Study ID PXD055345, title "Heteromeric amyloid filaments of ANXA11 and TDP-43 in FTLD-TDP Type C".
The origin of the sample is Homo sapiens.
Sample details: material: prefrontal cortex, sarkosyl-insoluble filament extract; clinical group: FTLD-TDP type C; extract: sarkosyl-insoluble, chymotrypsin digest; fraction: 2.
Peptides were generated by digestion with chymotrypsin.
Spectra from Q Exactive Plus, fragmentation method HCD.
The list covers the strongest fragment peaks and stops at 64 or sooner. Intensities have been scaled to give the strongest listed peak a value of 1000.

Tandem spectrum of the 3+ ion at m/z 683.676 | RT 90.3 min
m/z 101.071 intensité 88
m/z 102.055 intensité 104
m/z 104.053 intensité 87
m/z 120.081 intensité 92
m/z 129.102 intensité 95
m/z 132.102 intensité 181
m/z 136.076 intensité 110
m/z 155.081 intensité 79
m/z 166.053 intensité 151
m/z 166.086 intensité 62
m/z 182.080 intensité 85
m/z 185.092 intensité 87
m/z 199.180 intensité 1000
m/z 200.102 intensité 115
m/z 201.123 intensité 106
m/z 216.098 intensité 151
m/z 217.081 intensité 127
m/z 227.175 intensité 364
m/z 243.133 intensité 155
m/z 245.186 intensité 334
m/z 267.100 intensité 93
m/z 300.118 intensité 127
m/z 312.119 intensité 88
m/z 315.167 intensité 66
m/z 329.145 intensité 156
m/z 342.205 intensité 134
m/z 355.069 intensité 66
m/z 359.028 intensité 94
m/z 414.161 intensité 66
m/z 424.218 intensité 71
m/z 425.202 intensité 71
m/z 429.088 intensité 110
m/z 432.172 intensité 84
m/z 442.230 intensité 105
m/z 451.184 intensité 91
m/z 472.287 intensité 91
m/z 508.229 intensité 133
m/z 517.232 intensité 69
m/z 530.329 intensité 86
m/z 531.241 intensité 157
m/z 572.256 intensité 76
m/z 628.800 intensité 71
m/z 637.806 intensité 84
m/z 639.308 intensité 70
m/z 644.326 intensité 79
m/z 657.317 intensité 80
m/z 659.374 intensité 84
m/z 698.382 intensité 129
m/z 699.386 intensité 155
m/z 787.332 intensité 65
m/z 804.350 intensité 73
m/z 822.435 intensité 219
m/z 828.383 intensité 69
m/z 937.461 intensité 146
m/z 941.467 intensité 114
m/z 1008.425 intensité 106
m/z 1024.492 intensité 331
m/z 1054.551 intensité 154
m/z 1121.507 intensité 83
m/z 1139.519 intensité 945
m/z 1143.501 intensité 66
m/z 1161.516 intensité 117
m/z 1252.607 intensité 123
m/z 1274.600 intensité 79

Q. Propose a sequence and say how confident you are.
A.
- QAELSQM(+15.99)QTQISETNVIL: 0.99

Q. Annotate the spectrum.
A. 132.102 -> y1 | 245.186 -> y2 | 200.102 -> b2 | 329.145 -> b3 | 442.230 -> b4 | 657.317 -> b6 | 804.350 -> b7 | 1161.516 -> b10 | 1274.600 -> b11 | 227.175 -> y2-H2O | 312.119 -> b3-NH3 | 424.218 -> b4-H2O | 425.202 -> b4-NH3 | 639.308 -> b6-H2O | 787.332 -> b7-NH3 | 1143.501 -> b10-H2O | 101.071 -> a1 | 315.167 -> TNV internal | 432.172 -> SETN internal | 102.055 -> E immonium | 104.053 -> M immonium